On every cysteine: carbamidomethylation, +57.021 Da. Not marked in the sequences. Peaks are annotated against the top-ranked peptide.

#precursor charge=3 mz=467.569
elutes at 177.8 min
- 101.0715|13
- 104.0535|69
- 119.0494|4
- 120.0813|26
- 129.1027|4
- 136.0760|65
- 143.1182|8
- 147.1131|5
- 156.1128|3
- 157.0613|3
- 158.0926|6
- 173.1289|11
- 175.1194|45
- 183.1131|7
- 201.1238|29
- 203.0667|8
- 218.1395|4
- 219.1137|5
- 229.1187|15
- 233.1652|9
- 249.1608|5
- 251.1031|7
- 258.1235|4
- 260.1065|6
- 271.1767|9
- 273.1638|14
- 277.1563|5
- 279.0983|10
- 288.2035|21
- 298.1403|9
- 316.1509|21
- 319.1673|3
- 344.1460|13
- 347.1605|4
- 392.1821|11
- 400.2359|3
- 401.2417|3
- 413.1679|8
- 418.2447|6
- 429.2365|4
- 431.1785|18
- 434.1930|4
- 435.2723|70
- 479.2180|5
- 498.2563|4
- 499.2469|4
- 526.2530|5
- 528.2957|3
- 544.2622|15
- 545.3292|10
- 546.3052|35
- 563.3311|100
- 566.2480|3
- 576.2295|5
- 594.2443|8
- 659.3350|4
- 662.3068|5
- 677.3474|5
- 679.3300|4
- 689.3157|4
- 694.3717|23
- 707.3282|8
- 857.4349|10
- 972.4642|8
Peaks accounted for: y(1) +R = 175.1194, y(2) +I = 288.2035, y(3) +F = 435.2723, y(3)²⁺ = 218.1395, y(4) +Q = 563.3311, y(5) +M = 694.3717, y(6) +Y = 857.4349, y(7) +D = 972.4642, b(2) +LS = 201.1238, b(3) +D = 316.1509, b(4) +L = 429.2365, b(5) +D = 544.2622, b(6) +Y = 707.3282, y(1)-NH3 = 158.0926, y(2)-NH3 = 271.1767, y(3)-NH3 = 418.2447, y(4)-NH3 = 546.3052, y(5)-NH3 = 677.3474, b(2)-H2O = 183.1131, b(3)-H2O = 298.1403, b(5)-H2O = 526.2530, b(6)-H2O = 689.3157, a(2) = 173.1289, a(4) = 401.2417, a(6) = 679.3300, int. SD = 203.0667, int. DL = 229.1187, int. DY-CO = 251.1031, int. MQ = 260.1065, int. DY = 279.0983, int. DLD = 344.1460, int. LDY = 392.1821, int. SDLD = 431.1785, imm. Q = 101.0715, imm. M = 104.0535, imm. F = 120.0813, imm. Y = 136.0760
Call: LSDLDYMQFIR
Certainty: firm
Also possible: nothing close
PTMs: none | Monoisotopic mass: 1399.6806 Da | Matched intensity: 84% | From protein: Small ribosomal subunit protein uS9m (MRPS9, P82933) | Position in protein: 213-223 | Taxon: Homo sapiens | Observed mass: 1399.685 Da | Order not fixed by the main ion series: L1-S2

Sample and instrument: The sample analysed here came from Homo sapiens. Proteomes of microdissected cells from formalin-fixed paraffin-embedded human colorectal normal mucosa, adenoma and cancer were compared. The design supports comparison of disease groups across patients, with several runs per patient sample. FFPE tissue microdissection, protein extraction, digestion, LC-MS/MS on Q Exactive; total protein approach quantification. Sample details: material: colorectal tissue, microdissected cells (FFPE); clinical group: adenoma. The proteins were cleaved with trypsin. Ions fragmented via HCD.